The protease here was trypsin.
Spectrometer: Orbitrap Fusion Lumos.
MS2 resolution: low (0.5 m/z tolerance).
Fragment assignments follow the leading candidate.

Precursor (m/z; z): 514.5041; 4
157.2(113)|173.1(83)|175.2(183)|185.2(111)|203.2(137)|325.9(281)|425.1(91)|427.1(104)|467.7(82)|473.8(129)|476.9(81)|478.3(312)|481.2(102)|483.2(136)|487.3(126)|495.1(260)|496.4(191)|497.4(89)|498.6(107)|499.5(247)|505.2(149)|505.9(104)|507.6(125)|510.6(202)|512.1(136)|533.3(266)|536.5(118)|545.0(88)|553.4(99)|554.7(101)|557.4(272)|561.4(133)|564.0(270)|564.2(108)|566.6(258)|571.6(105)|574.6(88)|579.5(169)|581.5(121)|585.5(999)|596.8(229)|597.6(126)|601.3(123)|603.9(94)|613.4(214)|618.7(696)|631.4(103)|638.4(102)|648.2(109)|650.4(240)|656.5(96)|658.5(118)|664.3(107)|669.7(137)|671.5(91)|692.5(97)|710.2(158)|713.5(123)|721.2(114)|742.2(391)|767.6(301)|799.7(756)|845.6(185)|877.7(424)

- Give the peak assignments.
  m/z 157.2: y1-H2O
m/z 175.2: y1
m/z 203.2: b2
m/z 425.1: y3
m/z 553.4: y4
m/z 561.4: b11²⁺
m/z 585.5: y15³⁺
m/z 613.4: y9²⁺
m/z 618.7: y16³⁺
m/z 650.4: y5
m/z 713.5: y11²⁺
m/z 742.2: y12²⁺
m/z 799.7: y13²⁺
m/z 877.7: y15²⁺

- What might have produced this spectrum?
  TTVGVDGSLYKM[Oxidation]HPQYSR (very high)

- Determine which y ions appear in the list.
  y1, y3, y4, y5, y9, y11, y12, y13, y15 and y16.

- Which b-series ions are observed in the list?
  b2 and b11.

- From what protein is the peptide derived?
  hexokinase (LOC110086784, A0A6J0UWE8), residues 408 to 425.

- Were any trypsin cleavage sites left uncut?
  Yes; the enzyme missed 1, after K11.